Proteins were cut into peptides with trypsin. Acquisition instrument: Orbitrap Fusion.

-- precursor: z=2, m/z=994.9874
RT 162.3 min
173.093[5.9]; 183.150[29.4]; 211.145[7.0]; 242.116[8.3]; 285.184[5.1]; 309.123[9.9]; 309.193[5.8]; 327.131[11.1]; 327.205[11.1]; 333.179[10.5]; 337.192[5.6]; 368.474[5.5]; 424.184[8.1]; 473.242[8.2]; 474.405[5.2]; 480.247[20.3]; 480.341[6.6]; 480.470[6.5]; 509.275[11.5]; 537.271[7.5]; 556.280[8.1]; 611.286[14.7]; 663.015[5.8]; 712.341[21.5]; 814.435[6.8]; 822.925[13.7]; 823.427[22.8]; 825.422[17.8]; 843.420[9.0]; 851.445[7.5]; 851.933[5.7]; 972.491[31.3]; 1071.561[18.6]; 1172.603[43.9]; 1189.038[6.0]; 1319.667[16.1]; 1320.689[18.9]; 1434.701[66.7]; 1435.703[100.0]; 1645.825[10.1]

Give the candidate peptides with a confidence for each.
EASGPIN[+0.9840]FTVFLTMFGEK (very high, 99%)

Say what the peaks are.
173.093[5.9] a2; 183.150[29.4] int(PI-CO); 211.145[7.0] int(PI); 242.116[8.3] int(SGP); 285.184[5.1] ?; 309.123[9.9] ?; 309.193[5.8] ?; 327.131[11.1] b4-H2O; 327.205[11.1] ?; 333.179[10.5] y3; 337.192[5.6] ?; 368.474[5.5] ?; 424.184[8.1] b5-H2O; 473.242[8.2] int(PIN[+0.9840]F); 474.405[5.2] ?; 480.247[20.3] y4; 480.341[6.6] ?; 480.470[6.5] ?; 509.275[11.5] ?; 537.271[7.5] b6-H2O; 556.280[8.1] ?; 611.286[14.7] y5; 663.015[5.8] ?; 712.341[21.5] y6; 814.435[6.8] ?; 822.925[13.7] y14++; 823.427[22.8] y14++ iso1; 825.422[17.8] y7; 843.420[9.0] ?; 851.445[7.5] y15++; 851.933[5.7] ?; 972.491[31.3] y8; 1071.561[18.6] y9; 1172.603[43.9] y10; 1189.038[6.0] ?; 1319.667[16.1] y11; 1320.689[18.9] ?; 1434.701[66.7] y12; 1435.703[100.0] y12 iso1; 1645.825[10.1] ?

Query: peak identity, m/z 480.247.
m/z: 480.247 | Ion: y4 | Description: the last 4 residues (FGEK), charge 1+

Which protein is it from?
Myosin light chain 11 (MYL11, A0A5G2RLS9), residues 113 to 130; it is shared, with other genes numbering 1.

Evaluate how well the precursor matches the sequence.
The calculated m/z comes out at 994.9873, for an error of +0.1 ppm.

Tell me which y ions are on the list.
y3, y4, y5, y6, y7, y8, y9, y10, y11, y12, y14 and y15.